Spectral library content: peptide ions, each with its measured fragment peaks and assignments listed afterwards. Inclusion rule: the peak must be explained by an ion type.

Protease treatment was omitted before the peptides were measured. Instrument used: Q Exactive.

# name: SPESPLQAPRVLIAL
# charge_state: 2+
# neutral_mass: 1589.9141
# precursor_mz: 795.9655
x: 157.097 height: 17 ion: a2;
x: 183.149 height: 6 ion: int(PL-CO);
x: 185.093 height: 29 ion: b2;
x: 199.108 height: 4 ion: int(PE-CO);
x: 203.140 height: 5 ion: y2;
x: 211.144 height: 5 ion: int(PL);
x: 217.081 height: 6 ion: int(ES);
x: 227.102 height: 13 ion: int(PE);
x: 296.125 height: 26 ion: b3-H2O;
x: 314.135 height: 39 ion: b3;
x: 339.203 height: 3 ion: int(PLQ);
x: 383.156 height: 14 ion: b4-H2O;
x: 401.167 height: 22 ion: b4;
x: 611.303 height: 3 ion: b6;
x: 638.354 height: 5 ion: b12^2;
x: 739.357 height: 4 ion: b7;
x: 781.530 height: 38 ion: y7;
x: 810.403 height: 4 ion: b8;
x: 852.568 height: 38 ion: y8;
x: 963.604 height: 4 ion: y9-NH3;
x: 980.624 height: 32 ion: y9;
x: 1093.707 height: 11 ion: y10;
x: 1190.764 height: 100 ion: y11;
x: 1275.707 height: 12 ion: b12;
x: 1277.797 height: 41 ion: y12;
x: 1388.803 height: 5 ion: b13;
x: 1406.841 height: 9 ion: y13
Reliability: 99%

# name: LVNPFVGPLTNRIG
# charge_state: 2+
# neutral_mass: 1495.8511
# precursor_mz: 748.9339
x: 185.165 height: 21 ion: a2;
x: 212.103 height: 9 ion: int(NP);
x: 213.160 height: 15 ion: b2;
x: 214.119 height: 4 ion: int(VN);
x: 217.134 height: 10 ion: int(PF-CO);
x: 245.129 height: 19 ion: int(PF);
x: 327.203 height: 10 ion: b3;
x: 344.197 height: 11 ion: int(PFV);
x: 359.172 height: 13 ion: int(NPF);
x: 401.219 height: 2 ion: int(PFVG);
x: 424.256 height: 3 ion: b4;
x: 458.240 height: 4 ion: int(VNPF);
x: 543.328 height: 2 ion: a5;
x: 554.297 height: 5 ion: b5-NH3;
x: 560.317 height: 6 ion: y5;
x: 571.321 height: 3 ion: b5;
x: 582.333 height: 1 ion: int(PLTNR);
x: 585.836 height: 13 ion: y11^2;
x: 633.851 height: 3 ion: y12-H2O^2;
x: 653.364 height: 1 ion: b6-NH3;
x: 670.395 height: 2 ion: b6;
x: 673.398 height: 1 ion: y6;
x: 752.442 height: 2 ion: y7-H2O;
x: 770.452 height: 29 ion: y7;
x: 809.465 height: 2 ion: y8-H2O;
x: 810.448 height: 3 ion: y8-NH3;
x: 827.474 height: 100 ion: y8;
x: 926.543 height: 44 ion: y9;
x: 1073.612 height: 14 ion: y10;
x: 1153.643 height: 1 ion: y11-NH3;
x: 1170.665 height: 59 ion: y11;
x: 1284.709 height: 14 ion: y12
Reliability: 99%